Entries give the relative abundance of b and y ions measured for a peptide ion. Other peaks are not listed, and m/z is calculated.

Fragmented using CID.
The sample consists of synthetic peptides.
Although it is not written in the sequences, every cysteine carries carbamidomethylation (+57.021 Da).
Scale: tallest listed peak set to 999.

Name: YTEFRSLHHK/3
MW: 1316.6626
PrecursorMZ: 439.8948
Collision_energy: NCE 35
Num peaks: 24
147.113 24 y1
211.119 2 y3^2+
265.118 237 b2
284.172 18 y2
349.169 20 b5^2+
389.228 27 y6^2+
392.685 5 b6^2+
394.161 16 b3
421.231 52 y3
449.227 9 b7^2+
462.762 254 y7^2+
517.756 24 b8^2+
527.283 896 y8^2+
534.315 6 y4
541.229 3 b4
577.807 999 y9^2+
586.286 200 b9^2+
621.347 13 y5
697.330 1 b5
777.448 1 y6
784.362 4 b6
897.446 7 b7
1034.505 13 b8
1053.559 2 y8

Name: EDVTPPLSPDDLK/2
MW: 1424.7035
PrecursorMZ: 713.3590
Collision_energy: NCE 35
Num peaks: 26
245.077 24 b2
260.197 21 y2
344.145 42 b3
375.224 7 y3
394.213 2 y7^2+
442.740 12 y8^2+
445.193 192 b4
490.251 1 y4
491.266 457 y9^2+
541.790 72 y10^2+
542.246 72 b5
587.304 85 y5
591.324 18 y11^2+
648.838 5 y12^2+
674.336 152 y6
752.383 66 b7
787.420 6 y7
839.415 39 b8
884.472 58 y8
936.467 3 b9
981.525 999 y9
1051.494 5 b10
1082.573 132 y10
1166.521 20 b11
1181.641 11 y11
1279.605 15 b12

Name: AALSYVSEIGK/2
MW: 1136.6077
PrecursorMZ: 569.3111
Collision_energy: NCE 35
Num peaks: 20
204.134 190 y2
256.166 173 b3
317.218 120 y3
343.198 215 b4
398.216 10 y7^2+
441.732 9 y8^2+
446.261 311 y4
498.274 999 y9^2+
506.261 314 b5
533.293 628 y5
605.329 321 b6
632.361 914 y6
692.361 142 b7
795.425 691 y7
821.404 105 b8
882.457 980 y8
934.488 518 b9
991.509 75 b10
995.541 343 y9
1066.578 8 y10

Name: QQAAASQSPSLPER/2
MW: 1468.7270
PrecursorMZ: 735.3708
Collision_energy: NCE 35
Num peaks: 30
257.124 16 b2
304.162 3 y2
328.162 24 b3
393.211 2 y7^2+
399.199 30 b4
401.214 999 y3
457.241 10 y8^2+
470.236 65 b5
500.757 9 y9^2+
514.298 72 y4
557.268 40 b6
571.794 17 y11^2+
601.330 46 y5
607.312 57 y12^2+
671.341 72 y13^2+
685.326 109 b7
698.383 639 y6
772.358 98 b8
785.415 498 y7
869.411 13 b9
913.474 154 y8
956.443 21 b10
1000.506 421 y9
1069.527 335 b11
1071.543 241 y10
1142.580 95 y11
1166.580 6 b12
1213.617 155 y12
1295.623 39 b13
1341.676 5 y13

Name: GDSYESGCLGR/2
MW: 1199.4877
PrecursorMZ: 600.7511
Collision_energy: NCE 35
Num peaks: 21
175.119 14 y1
232.140 164 y2
260.088 38 b3
281.642 1 y5^2+
325.158 3 y6^2+
345.224 154 y3
389.679 15 y7^2+
423.151 50 b4
552.194 234 b5
562.277 476 y5
572.240 17 y10^2+
639.226 137 b6
649.309 999 y6
696.247 43 b7
778.351 728 y7
856.278 60 b8
941.415 106 y8
969.362 138 b9
1026.383 56 b10
1028.447 32 y9
1143.474 1 y10

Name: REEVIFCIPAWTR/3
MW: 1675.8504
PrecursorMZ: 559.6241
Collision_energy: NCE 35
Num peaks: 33
175.119 6 y1
231.627 1 y3^2+
257.635 1 b4^2+
267.145 1 y4^2+
276.167 19 y2
286.151 2 b2
314.177 8 b5^2+
315.672 402 y5^2+
372.214 59 y6^2+
387.711 51 b6^2+
415.194 3 b3
452.229 45 y7^2+
462.246 70 y3
467.726 153 b7^2+
514.262 22 b4
524.268 518 b8^2+
525.763 112 y8^2+
533.283 51 y4
572.795 13 b9^2+
582.305 4 y9^2+
608.313 31 b10^2+
627.346 109 b5
630.336 999 y5
696.361 4 y11^2+
701.353 40 b11^2+
743.420 85 y6
751.877 13 b12^2+
774.414 39 b6
903.451 34 y7
934.445 105 b7
1047.529 161 b8
1050.519 16 y8
1215.619 1 b10